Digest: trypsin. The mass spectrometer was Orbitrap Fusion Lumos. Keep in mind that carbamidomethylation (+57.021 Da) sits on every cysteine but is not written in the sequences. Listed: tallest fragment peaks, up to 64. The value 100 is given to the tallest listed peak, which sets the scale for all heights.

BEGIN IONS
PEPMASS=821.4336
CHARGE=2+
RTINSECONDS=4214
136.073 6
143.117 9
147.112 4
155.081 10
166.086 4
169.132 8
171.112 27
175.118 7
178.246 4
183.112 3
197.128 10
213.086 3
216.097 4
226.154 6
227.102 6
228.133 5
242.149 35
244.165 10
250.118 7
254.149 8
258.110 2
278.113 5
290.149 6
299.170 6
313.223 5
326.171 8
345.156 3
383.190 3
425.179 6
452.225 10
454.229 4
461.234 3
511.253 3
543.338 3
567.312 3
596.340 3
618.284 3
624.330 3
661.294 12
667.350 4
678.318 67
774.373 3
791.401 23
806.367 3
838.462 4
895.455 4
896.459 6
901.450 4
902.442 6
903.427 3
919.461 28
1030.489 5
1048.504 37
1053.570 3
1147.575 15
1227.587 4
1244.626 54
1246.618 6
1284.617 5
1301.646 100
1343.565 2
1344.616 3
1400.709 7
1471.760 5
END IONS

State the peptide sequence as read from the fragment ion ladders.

The 2+ precursor at m/z 821.4336 corresponds to a neutral mass of 1640.853 Da.

From a start of water plus a proton (19.018), the y ions read from the C-terminal end:
y1 175.118: +156.100 = R
y3 452.225: +277.107 = a gap (could be N + Y, in either order)
y5 678.318: +226.093 = a gap (could be E + P, in either order)
y6 791.401: +113.083 = L/I
y7 919.461: +128.060 = Q
y8 1048.504: +129.043 = E
y9 1147.575: +99.071 = V
y10 1244.626: +97.051 = P
y11 1301.646: +57.020 = G
y12 1400.709: +99.063 = V
y13 1471.760: +71.051 = A
End of the y ladder to MH+: 170.10 = a gap (could be A + V, or G + L/I, in either order)

b ladder as read from the N-terminus, with a proton (1.007) as the base:
b2 171.112: +170.105 = a gap (could be A + V, or G + L/I, in either order)
b3 242.149: +71.037 = A

From these steps alone: <gap 170.105>AVGPVEQL<gap 226.093><gap 277.107>R. Mass does not tell L from I, so L stands for either.

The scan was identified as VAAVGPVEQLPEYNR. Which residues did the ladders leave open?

The gap of 170.105 is VA, calculated 170.106.
The gap of 226.093 is PE, calculated 226.095.
The gap of 277.107 is YN, calculated 277.106.
Total: 1640.852 Da calculated, 1640.853 Da from the precursor.

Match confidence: almost certain
Fragment ions: 1301.646 = y11, 678.318 = y5, 1244.626 = y10, 1048.504 = y8, 242.149 = b3, 919.461 = y7, 171.112 = b2, 791.401 = y6, 1147.575 = y9, 661.294 = y5-NH3, 452.225 = y3, 197.128 = internal-PV, 155.081 = internal-GP, 143.117 = a2, 254.149 = internal-VGP, 169.132 = internal-PV-CO, 326.171 = internal-PVE, 250.118 = internal-YN-CO, 175.118 = y1, 1400.709 = y12, 299.170 = internal-AAVG, 902.442 = y7-NH3, 227.102 = internal-PE, 228.133 = internal-AVG, 1284.617 = y11-NH3, 1030.489 = y8-H2O, 278.113 = internal-YN, 1471.760 = y13, 454.229 = internal-PVEQ, 901.450 = y7-H2O, 1227.587 = y10-NH3, 383.190 = internal-GPVE, 567.312 = internal-PVEQL, 774.373 = y6-NH3, 258.110 = internal-EQ